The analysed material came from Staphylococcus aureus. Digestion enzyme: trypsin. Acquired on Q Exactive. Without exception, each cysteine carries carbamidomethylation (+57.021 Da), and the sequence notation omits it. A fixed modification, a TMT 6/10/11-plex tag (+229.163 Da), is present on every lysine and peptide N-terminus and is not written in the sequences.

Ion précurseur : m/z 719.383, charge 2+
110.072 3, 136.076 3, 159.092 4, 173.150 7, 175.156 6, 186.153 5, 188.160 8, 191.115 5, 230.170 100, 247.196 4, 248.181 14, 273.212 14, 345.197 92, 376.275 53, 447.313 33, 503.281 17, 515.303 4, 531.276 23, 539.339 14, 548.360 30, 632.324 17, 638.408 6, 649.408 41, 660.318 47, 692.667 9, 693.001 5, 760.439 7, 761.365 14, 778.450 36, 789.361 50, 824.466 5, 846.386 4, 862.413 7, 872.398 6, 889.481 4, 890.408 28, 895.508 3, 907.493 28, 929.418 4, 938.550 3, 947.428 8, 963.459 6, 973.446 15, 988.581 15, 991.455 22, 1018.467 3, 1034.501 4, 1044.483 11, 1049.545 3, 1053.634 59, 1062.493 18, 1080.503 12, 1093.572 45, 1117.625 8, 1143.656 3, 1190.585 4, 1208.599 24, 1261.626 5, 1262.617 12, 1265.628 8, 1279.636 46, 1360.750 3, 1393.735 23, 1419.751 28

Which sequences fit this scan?
* DWEETTAK | 99%

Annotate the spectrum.
376.275 is y(1), 447.313 is y(2), 548.360 is y(3), 649.408 is y(4), 778.450 is y(5), 907.493 is y(6), 1093.572 is y(7), 345.197 is b(1), 531.276 is b(2), 660.318 is b(3), 789.361 is b(4), 890.408 is b(5), 991.455 is b(6), 1062.493 is b(7), 760.439 is y(5)-18, 889.481 is y(6)-18, 872.398 is b(5)-18, 973.446 is b(6)-18, 1044.483 is b(7)-18, 503.281 is a(2), 632.324 is a(3), 761.365 is a(4), 862.413 is a(5), 963.459 is a(6), 1034.501 is a(7), 159.092 is immonium W, 230.170 is intact tag